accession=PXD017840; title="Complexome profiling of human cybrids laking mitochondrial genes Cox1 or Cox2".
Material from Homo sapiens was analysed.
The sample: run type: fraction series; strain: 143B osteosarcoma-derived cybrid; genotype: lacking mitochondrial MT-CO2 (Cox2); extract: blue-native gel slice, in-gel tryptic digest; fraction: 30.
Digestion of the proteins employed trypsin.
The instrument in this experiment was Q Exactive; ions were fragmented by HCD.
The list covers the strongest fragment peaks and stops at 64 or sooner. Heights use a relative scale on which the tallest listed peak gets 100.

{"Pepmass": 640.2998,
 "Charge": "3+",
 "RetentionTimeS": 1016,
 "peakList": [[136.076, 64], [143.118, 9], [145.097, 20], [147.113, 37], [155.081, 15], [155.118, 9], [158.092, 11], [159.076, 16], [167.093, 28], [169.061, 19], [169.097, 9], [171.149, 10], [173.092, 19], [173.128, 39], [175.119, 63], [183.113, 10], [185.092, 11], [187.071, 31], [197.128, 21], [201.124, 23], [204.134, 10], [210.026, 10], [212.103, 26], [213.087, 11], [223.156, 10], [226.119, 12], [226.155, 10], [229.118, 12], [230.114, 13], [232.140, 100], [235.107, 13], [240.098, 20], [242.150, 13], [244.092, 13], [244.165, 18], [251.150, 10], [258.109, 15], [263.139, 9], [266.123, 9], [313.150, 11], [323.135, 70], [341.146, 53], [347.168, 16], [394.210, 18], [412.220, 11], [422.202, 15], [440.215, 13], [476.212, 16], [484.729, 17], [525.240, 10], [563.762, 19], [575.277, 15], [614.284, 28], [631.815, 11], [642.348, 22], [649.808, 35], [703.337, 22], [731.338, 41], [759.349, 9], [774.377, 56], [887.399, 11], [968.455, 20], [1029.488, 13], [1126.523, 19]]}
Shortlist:
1. EGATVYATGTH[+57.0215]AQVEDGR: 90%
Theoretical neutral mass: 1917.8817 Da
Precursor error: -2.1 ppm
Bond coverage: 14 of 17
Protein match: Pyrroline-5-carboxylate reductase 1, mitochondrial (PYCR1, P32322)
Organism: Homo sapiens
Measured neutral mass: 1917.878 Da
Order not fixed by the main ion series: E1-G2, T4-V5, G9-T10
Ion assignments:
* 175.119 = y1
* 232.140 = y2
* 347.168 = y3
* 476.212 = y4
* 575.277 = y5
* 703.337 = y6
* 774.377 = y7
* 968.455 = y8
* 484.729 = y8^2
* 1126.523 = y10
* 563.762 = y10^2
* 614.284 = y11^2
* 649.808 = y12^2
* 731.338 = y13^2
* 187.071 = b2
* 258.109 = b3
* 158.092 = y1-17
* 169.061 = b2-18
* 240.098 = b3-18
* 341.146 = b4-18
* 440.215 = b5-18
* 159.076 = a2
* 230.114 = a3
* 145.097 = AT-28 internal
* 155.081 = AT-18 internal
* 173.092 = AT internal
* 173.128 = TV-28 internal
* 183.113 = TV-18 internal
* 201.124 = TV internal
* 229.118 = VE internal
* 235.107 = YA internal
* 263.139 = VY internal
* 266.123 = H[+57.0215]A internal
* 136.076 = Imm-Y